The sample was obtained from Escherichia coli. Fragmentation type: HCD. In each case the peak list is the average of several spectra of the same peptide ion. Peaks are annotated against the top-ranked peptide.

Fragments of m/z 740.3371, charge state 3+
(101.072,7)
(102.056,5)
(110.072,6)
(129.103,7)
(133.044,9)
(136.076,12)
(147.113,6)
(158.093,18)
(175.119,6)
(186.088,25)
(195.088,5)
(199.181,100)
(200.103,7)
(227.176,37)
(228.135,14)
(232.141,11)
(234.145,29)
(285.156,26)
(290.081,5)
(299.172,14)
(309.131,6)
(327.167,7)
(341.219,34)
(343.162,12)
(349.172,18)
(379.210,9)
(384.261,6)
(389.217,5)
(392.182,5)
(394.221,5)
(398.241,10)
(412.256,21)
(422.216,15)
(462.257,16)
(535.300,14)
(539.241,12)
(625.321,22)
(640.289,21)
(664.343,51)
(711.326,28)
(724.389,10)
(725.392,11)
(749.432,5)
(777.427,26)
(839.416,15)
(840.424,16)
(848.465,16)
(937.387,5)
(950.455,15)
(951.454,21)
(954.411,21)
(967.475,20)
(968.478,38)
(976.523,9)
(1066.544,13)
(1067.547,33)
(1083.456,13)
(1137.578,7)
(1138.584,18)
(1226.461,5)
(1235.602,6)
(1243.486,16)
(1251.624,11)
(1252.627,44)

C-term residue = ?
It is arginine (R).

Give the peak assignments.
175.119 is y1, 232.141 is y2, 379.210 is y3, 539.241 is y4, 640.289 is y5, 711.326 is y6, 954.411 is y8, 1083.456 is y9, 1243.486 is y10, 195.088 is b2, 309.131 is b3, 422.216 is b4, 535.300 is b5, 664.343 is b6, 777.427 is b7, 389.217 is b7 2+, 848.465 is b8, 976.523 is b9, 158.093 is y1-NH3, 937.387 is y8-NH3, 1226.461 is y10-NH3, 394.221 is a4, 749.432 is a7, 285.156 is internal GNI, 341.219 is internal NIL, 398.241 is internal GNIL, 101.072 is Imm-Q, 102.056 is Imm-E, 110.072 is Imm-H, 133.044 is Imm-C(cam)

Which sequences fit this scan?
1. HGNILEIAQC[+57.0215]ENEATC[+57.0215]FGR (almost certain)

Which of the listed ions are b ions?
b2, b3, b4, b5, b6, b7, b8 and b9.

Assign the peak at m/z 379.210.
The peak at m/z 379.210 is assigned to y3, which represents the last 3 residues (FGR), charge 1+.

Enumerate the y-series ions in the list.
y1, y2, y3, y4, y5, y6, y8, y9 and y10.